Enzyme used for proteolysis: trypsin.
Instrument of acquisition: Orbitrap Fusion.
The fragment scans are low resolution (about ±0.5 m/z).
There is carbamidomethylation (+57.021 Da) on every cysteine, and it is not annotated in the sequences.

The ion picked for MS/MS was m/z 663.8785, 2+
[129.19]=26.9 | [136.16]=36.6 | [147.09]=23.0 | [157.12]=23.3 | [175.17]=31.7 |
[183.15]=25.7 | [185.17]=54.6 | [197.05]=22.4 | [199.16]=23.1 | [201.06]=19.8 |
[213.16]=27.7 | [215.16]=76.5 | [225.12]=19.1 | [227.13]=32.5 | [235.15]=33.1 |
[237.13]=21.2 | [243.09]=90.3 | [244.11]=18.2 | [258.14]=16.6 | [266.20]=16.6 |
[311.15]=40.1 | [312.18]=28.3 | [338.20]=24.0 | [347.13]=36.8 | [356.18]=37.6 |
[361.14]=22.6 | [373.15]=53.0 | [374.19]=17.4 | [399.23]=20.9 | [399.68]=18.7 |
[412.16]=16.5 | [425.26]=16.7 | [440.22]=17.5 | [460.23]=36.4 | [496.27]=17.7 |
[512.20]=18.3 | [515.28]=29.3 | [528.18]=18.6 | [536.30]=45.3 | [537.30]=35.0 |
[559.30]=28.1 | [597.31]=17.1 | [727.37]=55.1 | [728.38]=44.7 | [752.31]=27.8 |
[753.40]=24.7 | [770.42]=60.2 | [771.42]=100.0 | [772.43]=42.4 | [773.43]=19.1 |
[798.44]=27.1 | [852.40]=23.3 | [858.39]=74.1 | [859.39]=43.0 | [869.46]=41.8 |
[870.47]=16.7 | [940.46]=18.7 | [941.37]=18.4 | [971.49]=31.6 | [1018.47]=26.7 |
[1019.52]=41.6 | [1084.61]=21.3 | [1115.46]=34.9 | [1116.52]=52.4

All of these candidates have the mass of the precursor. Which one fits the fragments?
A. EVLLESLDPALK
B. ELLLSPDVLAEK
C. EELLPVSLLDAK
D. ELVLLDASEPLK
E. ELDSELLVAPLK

ELLLSPDVLAEK (B). b and y ions matched: 1 for A, 10 for B, 3 for C, 3 for D and 4 for E.

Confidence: confident, 99%
Peak annotations: 147.09 [y(1)]; 215.16 [a(2)]; 225.12 [b(2)-H2O]; 243.09 [b(2)]; 258.14 [y(2)-H2O]; 338.20 [b(3)-H2O]; 347.13 [y(3)]; 356.18 [b(3)]; 460.23 [y(4)]; 559.30 [y(5)]; 771.42 [y(7)]; 772.43 [y(7) iso1]; 858.39 [y(8)]; 859.39 [y(8) iso1]; 971.49 [y(9)]; 1084.61 [y(10)]